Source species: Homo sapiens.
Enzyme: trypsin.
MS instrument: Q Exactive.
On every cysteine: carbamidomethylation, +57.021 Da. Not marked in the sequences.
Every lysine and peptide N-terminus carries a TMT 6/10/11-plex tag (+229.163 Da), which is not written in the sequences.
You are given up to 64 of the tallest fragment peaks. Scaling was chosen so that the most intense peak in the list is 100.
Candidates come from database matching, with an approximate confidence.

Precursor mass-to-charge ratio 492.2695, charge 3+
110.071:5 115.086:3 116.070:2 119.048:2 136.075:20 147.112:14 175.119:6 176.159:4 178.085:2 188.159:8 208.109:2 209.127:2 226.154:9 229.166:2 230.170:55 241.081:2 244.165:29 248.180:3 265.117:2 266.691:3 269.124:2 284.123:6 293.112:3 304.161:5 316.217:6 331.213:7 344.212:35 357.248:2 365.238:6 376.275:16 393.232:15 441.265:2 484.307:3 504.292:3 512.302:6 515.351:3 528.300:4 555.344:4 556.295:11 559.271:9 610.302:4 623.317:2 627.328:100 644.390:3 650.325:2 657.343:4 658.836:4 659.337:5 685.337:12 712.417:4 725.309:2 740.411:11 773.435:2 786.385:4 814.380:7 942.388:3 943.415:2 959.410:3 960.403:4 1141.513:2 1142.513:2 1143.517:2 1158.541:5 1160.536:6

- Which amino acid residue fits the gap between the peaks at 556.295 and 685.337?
  Measured gap 129.042 versus residue mass 129.043: a match to glutamate (E).

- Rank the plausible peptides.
  YYEEERK - 99%

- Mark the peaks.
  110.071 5 ?
115.086 3 ?
116.070 2 ?
119.048 2 ?
136.075 20 imm. Y
147.112 14 ?
175.119 6 ?
176.159 4 ?
178.085 2 ?
188.159 8 ?
208.109 2 ?
209.127 2 ?
226.154 9 ?
229.166 2 ?
230.170 55 tag ion
241.081 2 ?
244.165 29 ?
248.180 3 ?
265.117 2 ?
266.691 3 y2 2+
269.124 2 ?
284.123 6 ?
293.112 3 ?
304.161 5 ?
316.217 6 ?
331.213 7 y3 2+
344.212 35 ?
357.248 2 ?
365.238 6 a1
376.275 16 y1
393.232 15 b1
441.265 2 ?
484.307 3 ?
504.292 3 ?
512.302 6 ?
515.351 3 y2-NH3
528.300 4 a2
555.344 4 ?
556.295 11 b2
559.271 9 ?
610.302 4 ?
623.317 2 ?
627.328 100 ?
644.390 3 y3-NH3
650.325 2 ?
657.343 4 a3
658.836 4 ?
659.337 5 ?
685.337 12 b3
712.417 4 ?
725.309 2 ?
740.411 11 ?
773.435 2 y4-NH3
786.385 4 a4
814.380 7 b4
942.388 3 ?
943.415 2 b5
959.410 3 ?
960.403 4 ?
1141.513 2 ?
1142.513 2 ?
1143.517 2 ?
1158.541 5 ?
1160.536 6 ?

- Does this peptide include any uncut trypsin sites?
  1 (after R6).

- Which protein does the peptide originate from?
  LIM and calponin homology domains-containing protein 1 (LIMCH1, Q9UPQ0), residues 817 to 823.